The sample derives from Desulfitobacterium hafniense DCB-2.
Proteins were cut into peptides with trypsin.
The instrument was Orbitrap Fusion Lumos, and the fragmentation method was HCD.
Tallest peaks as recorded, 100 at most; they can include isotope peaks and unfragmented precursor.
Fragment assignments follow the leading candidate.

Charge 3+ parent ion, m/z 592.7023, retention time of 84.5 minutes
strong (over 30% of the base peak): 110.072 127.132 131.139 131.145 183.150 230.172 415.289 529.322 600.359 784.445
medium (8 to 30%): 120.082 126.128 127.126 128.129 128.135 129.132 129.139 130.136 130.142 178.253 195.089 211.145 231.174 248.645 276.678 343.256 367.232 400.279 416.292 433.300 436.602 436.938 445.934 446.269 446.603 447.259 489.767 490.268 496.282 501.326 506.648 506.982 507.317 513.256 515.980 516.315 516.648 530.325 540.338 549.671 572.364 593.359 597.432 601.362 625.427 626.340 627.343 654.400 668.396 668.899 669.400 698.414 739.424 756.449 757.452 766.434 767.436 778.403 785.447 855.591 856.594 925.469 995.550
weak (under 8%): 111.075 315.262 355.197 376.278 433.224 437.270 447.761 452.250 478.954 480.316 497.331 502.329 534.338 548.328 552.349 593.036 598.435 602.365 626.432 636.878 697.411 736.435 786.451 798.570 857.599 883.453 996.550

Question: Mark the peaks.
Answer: immonium H = 110.07; immonium H isotope = 111.08; tag reporter = 126.13; tag reporter = 127.13; tag reporter = 127.13; tag reporter = 128.13; tag reporter = 128.14; tag reporter = 129.13; tag reporter = 129.14; tag reporter = 130.14; tag reporter = 130.14; tag reporter = 131.14; tag reporter = 131.15; tag ion = 230.17; tag ion isotope = 231.17; a1+ = 315.26; b1+ = 343.26; b2+ = 400.28; b7-H2O++ = 452.25; b8++ = 489.77; b8++ isotope = 490.27; a3+ = 501.33; a3+ isotope = 502.33; b3+ = 529.32; b3+ isotope = 530.33; internal HGK[TMT6plex] = 552.35; a4+ = 572.36; b4+ = 600.36; b4+ isotope = 601.36; b4+ 2nd isotope = 602.37; internal GK[TMT6plex]PI = 625.43; internal GK[TMT6plex]PI isotope = 626.43; b9++ = 668.40; b9++ isotope = 668.90; b9++ 2nd isotope = 669.40; b5+ = 697.41; internal PSHGK[TMT6plex] = 736.44; a6+ = 756.45; a6+ isotope = 757.45; b6-H2O+ = 766.43; b6-H2O+ isotope = 767.44; b6+ = 784.45; b6+ isotope = 785.45; b6+ 2nd isotope = 786.45; y5+ = 798.57; y6+ = 855.59; y6+ isotope = 856.59; y6+ 2nd isotope = 857.60

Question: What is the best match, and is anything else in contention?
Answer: [TMT6plex]-LGEAPSHGK[TMT6plex]PIVL
Match confidence: 99%
Alternative assignments: none